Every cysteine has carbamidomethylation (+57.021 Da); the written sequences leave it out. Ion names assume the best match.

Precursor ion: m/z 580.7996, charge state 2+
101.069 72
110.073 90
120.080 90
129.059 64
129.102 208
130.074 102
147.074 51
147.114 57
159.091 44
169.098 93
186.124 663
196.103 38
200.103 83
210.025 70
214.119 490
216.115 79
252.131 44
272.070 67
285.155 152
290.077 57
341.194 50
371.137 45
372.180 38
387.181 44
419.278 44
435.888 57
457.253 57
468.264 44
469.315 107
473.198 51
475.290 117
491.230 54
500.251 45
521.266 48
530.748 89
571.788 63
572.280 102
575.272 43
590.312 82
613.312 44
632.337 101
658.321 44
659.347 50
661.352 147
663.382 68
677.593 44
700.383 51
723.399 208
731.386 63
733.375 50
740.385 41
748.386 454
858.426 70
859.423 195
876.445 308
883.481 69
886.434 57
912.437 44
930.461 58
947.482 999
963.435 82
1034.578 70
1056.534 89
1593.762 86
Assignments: 147.114 y1 +K | 475.290 y4 +ISQ | 590.312 y5 +D | 661.352 y6 +A | 748.386 y7 +S | 876.445 y8 +Q | 947.482 y9 +A | 214.119 b2 +NV | 285.155 b3 +A | 500.251 b5 +QS | 886.434 b9 | 129.102 y1-H2O | 858.426 y8-H2O | 859.423 y8-NH3 | 930.461 y9-NH3 | 186.124 a2 | 571.788 prec-H2O^2 | 572.280 prec-NH3^2 | 200.103 AQ internal
Assignment: NVAQSADISQK [confident, 99%]
Chemical formula: C47H81N15O19; Theoretical neutral mass: 1159.5833 Da; Precursor mass error: +1.1 ppm

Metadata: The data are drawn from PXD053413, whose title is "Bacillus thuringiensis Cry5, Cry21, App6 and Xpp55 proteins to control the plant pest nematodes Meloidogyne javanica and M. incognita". Source organism: Bacillus thuringiensis. Proteins were digested with trypsin. Instrument of acquisition: TripleTOF 6600.